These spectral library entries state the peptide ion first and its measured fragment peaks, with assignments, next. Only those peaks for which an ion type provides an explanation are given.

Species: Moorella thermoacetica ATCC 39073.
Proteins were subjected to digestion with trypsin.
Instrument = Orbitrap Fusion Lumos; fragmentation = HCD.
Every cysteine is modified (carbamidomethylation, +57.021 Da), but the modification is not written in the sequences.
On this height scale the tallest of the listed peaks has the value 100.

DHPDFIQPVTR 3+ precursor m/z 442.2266
120.08,19 "imm(F)"
158.09,6 "y1-NH3"
175.12,25 "y1"
228.13,9 "y4-NH3^2+"
236.65,8 "y4^2+"
253.09,30 "b2"
259.14,8 "y2-NH3"
276.17,8 "y2"
291.67,5 "y5-H2O^2+"
325.19,25 "QPV internal"
360.16,16 "PDF internal"
375.24,8 "y3"
455.26,6 "y4-NH3"
465.17,15 "b4"
472.29,100 "y4"
583.32,18 "y5-NH3"
584.24,17 "a5"
594.23,3 "b5-H2O"
600.35,8 "y5"
612.24,55 "b5"
725.33,14 "b6"
How sure: 99%